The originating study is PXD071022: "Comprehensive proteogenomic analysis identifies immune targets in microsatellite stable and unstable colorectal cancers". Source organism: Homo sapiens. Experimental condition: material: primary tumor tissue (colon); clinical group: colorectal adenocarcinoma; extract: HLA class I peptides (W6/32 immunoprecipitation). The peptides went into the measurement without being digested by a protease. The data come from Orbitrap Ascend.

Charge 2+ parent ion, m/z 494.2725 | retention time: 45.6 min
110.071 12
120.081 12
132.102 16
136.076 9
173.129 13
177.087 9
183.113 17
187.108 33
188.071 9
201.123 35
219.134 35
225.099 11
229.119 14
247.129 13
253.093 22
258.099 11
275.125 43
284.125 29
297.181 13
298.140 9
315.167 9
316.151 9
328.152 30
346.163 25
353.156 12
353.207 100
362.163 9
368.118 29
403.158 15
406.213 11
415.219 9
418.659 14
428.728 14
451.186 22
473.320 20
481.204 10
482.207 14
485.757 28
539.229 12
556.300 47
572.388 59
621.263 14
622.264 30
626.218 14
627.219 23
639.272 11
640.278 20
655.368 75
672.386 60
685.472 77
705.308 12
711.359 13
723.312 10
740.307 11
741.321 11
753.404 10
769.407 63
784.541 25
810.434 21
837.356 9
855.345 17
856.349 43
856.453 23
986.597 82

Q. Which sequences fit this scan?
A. HHAPLVNSL (confidence 99%)

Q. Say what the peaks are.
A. y1 (132.102), y2 (219.134), b2 (275.125), b3 (346.163), b5 (556.300), b6 (655.368), b7 (769.407), b8++ (428.728), y2-H2O (201.123), y3-H2O (315.167), y3-NH3 (316.151), y4-NH3 (415.219), b3-H2O (328.152), a2 (247.129), parent-NH3++ (485.757), Imm-H (110.071)

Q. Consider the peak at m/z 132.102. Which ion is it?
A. m/z 132.102 = y1; the last residue (L), charge 1+.